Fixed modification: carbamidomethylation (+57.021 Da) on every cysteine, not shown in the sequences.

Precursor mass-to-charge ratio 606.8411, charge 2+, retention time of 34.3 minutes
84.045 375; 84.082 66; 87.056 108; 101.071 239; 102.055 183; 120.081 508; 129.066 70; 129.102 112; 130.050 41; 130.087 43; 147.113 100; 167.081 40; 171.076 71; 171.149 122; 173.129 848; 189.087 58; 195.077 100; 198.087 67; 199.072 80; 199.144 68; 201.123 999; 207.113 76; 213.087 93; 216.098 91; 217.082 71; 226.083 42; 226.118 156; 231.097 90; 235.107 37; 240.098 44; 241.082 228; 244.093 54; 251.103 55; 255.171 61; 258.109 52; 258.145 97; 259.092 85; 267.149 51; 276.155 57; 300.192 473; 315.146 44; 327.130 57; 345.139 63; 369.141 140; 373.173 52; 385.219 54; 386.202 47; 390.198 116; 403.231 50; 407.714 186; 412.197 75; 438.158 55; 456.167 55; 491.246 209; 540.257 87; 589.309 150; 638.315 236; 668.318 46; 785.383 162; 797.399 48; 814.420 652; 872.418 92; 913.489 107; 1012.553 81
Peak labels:
- 147.11: y1 +K
- 403.23: y3 +QQ
- 589.31: y4 +W
- 814.42: y6 +PQ
- 407.71: y6²⁺
- 913.49: y7 +V
- 1012.55: y8 +V
- 201.12: b2 +TV
- 300.19: b3 +V
- 129.10: y1-H2O
- 130.09: y1-NH3
- 258.15: y2-NH3
- 385.22: y3-H2O
- 386.20: y3-NH3
- 797.40: y6-NH3
- 173.13: a2
- 171.15: internal VV-CO
- 199.14: internal VV
- 226.12: internal PQ
- 315.15: internal QW
- 412.20: internal PQW
- 540.26: internal PQWQ
- 668.32: internal PQWQQ
- 84.05: imm Q-NH3
- 84.08: imm K-NH3
- 101.07: imm Q
Best candidate: TVVVPQWQQK
Confidence in the match: 0.99
PTMs: none
Molecular formula: C56H89N15O15
Calculated mass: 1211.6663 Da
Error: +1.1 ppm
Bonds covered: 6 of 9
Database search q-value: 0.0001
Precursor neutral mass: 1211.668 Da
Residues the ladder does not order: T1-V2, P5-Q6
Probable co-eluting peptide: EEQSEENTSFFTNEK, charge 3, m/z 606.93; its peaks: b2 259.09, y2 276.16, y3 390.20, y4 491.25, y5 638.32, y6 785.38, y7 872.42

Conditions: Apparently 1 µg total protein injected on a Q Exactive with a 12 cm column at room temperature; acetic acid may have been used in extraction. Digestion enzyme: trypsin. Fragmentation technique: HCD.